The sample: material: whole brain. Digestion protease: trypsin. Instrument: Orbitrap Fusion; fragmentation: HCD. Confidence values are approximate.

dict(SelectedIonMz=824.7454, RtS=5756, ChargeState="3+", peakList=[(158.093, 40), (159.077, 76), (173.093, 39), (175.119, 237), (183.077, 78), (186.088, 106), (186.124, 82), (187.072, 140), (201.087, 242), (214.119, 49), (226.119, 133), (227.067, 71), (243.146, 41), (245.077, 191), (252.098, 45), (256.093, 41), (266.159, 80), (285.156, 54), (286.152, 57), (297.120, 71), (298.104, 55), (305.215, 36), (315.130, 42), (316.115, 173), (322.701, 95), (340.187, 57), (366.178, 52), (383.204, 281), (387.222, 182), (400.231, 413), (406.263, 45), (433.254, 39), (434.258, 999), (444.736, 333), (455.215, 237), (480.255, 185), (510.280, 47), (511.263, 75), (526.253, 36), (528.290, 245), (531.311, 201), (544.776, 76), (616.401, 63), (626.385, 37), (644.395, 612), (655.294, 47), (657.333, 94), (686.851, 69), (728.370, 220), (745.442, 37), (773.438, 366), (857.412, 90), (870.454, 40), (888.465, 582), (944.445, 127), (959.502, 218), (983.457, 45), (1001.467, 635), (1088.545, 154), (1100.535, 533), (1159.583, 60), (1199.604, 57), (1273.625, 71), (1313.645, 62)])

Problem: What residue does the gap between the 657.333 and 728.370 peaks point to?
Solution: The two peaks differ by 71.037; this matches alanine (A), residue mass 71.037.

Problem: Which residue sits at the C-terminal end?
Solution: Arginine, written R.

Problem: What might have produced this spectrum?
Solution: [+304.2071]-EPLEDAEANVVGSEAEQPQR
Confidence in the match: very strong, 99%

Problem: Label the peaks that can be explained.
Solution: 158.093 (y1-NH3), 159.077 (int(DA-CO)), 173.093 (int(AE-CO)), 175.119 (y1), 183.077 (int(AE-H2O)), 186.088 (int(AN)), 186.124 (int(NV-CO)), 187.072 (int(DA)), 201.087 (int(AE)), 214.119 (int(NV)), 226.119 (int(QP)), 227.067 (int(ED-H2O)), 245.077 (int(ED)), 285.156 (int(ANV)), 286.152 (y2-NH3), 297.120 (int(EAN-H2O)), 298.104 (int(EDA-H2O)), 305.215 (tag ion), 315.130 (int(EAN)), 316.115 (int(EDA)), 340.187 (int(PLE)), 383.204 (y3-NH3), 400.231 (y3), 406.263 (a1), 434.258 (b1), 455.215 (int(PLED)), 510.280 (y4-H2O), 511.263 (y4-NH3), 526.253 (int(PLEDA)), 528.290 (y4), 531.311 (b2), 616.401 (a3), 626.385 (b3-H2O), 644.395 (b3), 655.294 (int(PLEDAE)), 657.333 (y5), 728.370 (y6), 745.442 (a4), 773.438 (b4), 857.412 (y7), 870.454 (b5-H2O), 888.465 (b5), 944.445 (y8), 959.502 (b6), 983.457 (y9-H2O), 1001.467 (y9), 1088.545 (b7), 1100.535 (y10), 1159.583 (b8), 1199.604 (y11), 1273.625 (b9), 1313.645 (y12)